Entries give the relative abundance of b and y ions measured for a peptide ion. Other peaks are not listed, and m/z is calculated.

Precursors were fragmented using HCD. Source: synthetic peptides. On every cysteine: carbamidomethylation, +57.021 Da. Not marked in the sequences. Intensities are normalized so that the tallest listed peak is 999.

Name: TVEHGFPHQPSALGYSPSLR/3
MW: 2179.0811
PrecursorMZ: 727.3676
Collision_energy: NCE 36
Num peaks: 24
175.119 190 y1
201.123 210 b2
280.164 20 y5(2+)
330.166 20 b3
453.217 110 b8(2+)
467.225 60 b4
472.288 170 y4
517.246 130 b9(2+)
524.246 130 b5
559.320 140 y5
609.289 20 b11(2+)
671.315 300 b6
722.383 150 y6
755.394 60 y14(2+)
768.367 30 b7
779.405 559 y7
892.489 250 y8
905.426 220 b8
963.526 210 y9
1033.485 80 b9
1050.558 250 y10
1147.611 999 y11
1275.669 30 y12
1509.781 20 y14

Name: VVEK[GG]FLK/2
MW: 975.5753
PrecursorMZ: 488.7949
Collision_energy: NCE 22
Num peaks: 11
147.113 160 y1
199.144 470 b2
260.197 30 y2
328.187 40 b3
407.265 50 y3
439.261 120 y6(2+)
649.403 120 y4
717.393 40 b5
778.446 999 y5
830.477 110 b6
877.514 170 y6

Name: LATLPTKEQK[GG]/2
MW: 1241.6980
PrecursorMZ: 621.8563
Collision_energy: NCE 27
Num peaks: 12
185.128 100 b2
261.156 70 y1
286.176 260 b3
399.260 40 b4
422.730 240 y6(2+)
479.272 60 y7(2+)
646.352 30 y4
747.400 30 y5
844.452 999 y6
957.536 100 y7
982.557 50 b9
1058.584 80 y8

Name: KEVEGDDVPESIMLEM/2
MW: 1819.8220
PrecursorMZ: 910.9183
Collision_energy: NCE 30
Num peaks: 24
150.058 90 y1
258.145 20 b2
279.101 180 y2
357.213 70 b3
392.185 120 y3
485.230 20 b9(2+)
486.256 50 b4
523.225 90 y4
549.751 60 b10(2+)
593.267 240 b11(2+)
636.310 40 y5
649.809 140 b12(2+)
658.304 60 b6
715.329 120 b13(2+)
771.871 40 b14(2+)
773.331 160 b7
836.393 20 b15(2+)
872.400 999 b8
949.437 180 y8
1098.495 110 b10
1185.527 200 b11
1298.611 270 b12
1429.651 150 b13
1542.736 40 b14

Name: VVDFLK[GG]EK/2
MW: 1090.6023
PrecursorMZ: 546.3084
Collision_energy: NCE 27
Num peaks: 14
147.113 20 y1
199.144 300 b2
276.155 30 y2
314.171 120 b3
447.240 20 y6(2+)
461.239 20 b4
496.774 50 y7(2+)
518.293 140 y3
574.324 20 b5
631.377 130 y4
778.446 160 y5
816.461 10 b6
893.473 999 y6
992.541 130 y7

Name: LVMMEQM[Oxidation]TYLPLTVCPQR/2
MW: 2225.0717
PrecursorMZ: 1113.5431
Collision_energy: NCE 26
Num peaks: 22
175.119 10 y1
213.160 30 b2
344.200 70 b3
400.230 160 y3
475.241 20 b4
560.261 320 y4
604.283 50 b5
659.329 60 y5
732.342 40 b6
760.377 140 y6
873.461 40 y7
879.377 70 b7
941.947 10 y15(2+)
970.514 999 y8
980.425 60 b8
1007.467 40 y16(2+)
1083.598 280 y9
1143.488 130 b9
1246.661 120 y10
1256.572 200 b10
1347.709 100 y11
1494.744 50 y12

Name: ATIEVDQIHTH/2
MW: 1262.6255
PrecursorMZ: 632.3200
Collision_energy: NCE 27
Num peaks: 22
156.077 140 y1
173.092 230 b2
257.124 160 y2
286.176 60 b3
394.183 380 y3
415.219 350 b4
425.214 90 y7(2+)
489.736 170 y8(2+)
507.267 140 y4
514.287 60 b5
546.278 529 y9(2+)
596.801 130 y10(2+)
629.314 30 b6
635.326 200 y5
750.353 799 y6
757.373 30 b7
849.421 949 y7
870.457 30 b8
978.464 999 y8
1007.516 40 b9
1091.548 300 y9
1108.563 30 b10

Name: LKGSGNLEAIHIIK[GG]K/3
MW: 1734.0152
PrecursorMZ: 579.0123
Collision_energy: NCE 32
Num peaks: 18
147.113 310 y1
242.186 170 b2
376.742 300 y5(2+)
389.251 390 y2
502.335 290 y3
557.304 50 b6
560.809 70 b11(2+)
589.866 90 y9(2+)
615.419 290 y4
675.399 90 y11(2+)
718.915 170 y12(2+)
747.425 999 y13(2+)
752.478 410 y5
865.562 130 y6
870.468 180 b9
936.599 190 y7
983.552 150 b10
1065.641 220 y8

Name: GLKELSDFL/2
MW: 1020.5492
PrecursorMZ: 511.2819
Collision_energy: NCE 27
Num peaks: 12
132.102 639 y1
171.113 80 b2
279.170 629 y2
299.208 30 b3
372.200 70 b7(2+)
428.250 90 b4
445.735 70 b8(2+)
541.334 320 b5
628.366 90 b6
743.393 999 b7
851.451 290 y7
890.462 609 b8

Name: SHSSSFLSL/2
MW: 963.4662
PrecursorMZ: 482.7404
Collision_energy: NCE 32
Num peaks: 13
110.071 70 H immonium
132.102 589 y1
219.134 999 y2
225.098 430 b2
312.130 150 b3
332.218 20 y3
373.677 10 b7(2+)
399.162 90 b4
417.193 40 b8(2+)
486.194 190 b5
633.263 629 b6
746.347 260 b7
833.379 80 b8

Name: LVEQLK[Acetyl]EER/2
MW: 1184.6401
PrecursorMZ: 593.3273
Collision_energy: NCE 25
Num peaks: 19
175.119 60 y1
213.160 420 b2
304.162 100 y2
342.202 90 b3
358.701 40 y5(2+)
422.730 30 y6(2+)
433.204 200 y3
470.261 90 b4
487.251 230 y7(2+)
536.785 100 y8(2+)
583.345 70 b5
603.310 320 y4
716.394 260 y5
753.451 30 b6
844.452 300 y6
882.493 30 b7
973.495 999 y7
1011.536 20 b8
1072.563 70 y8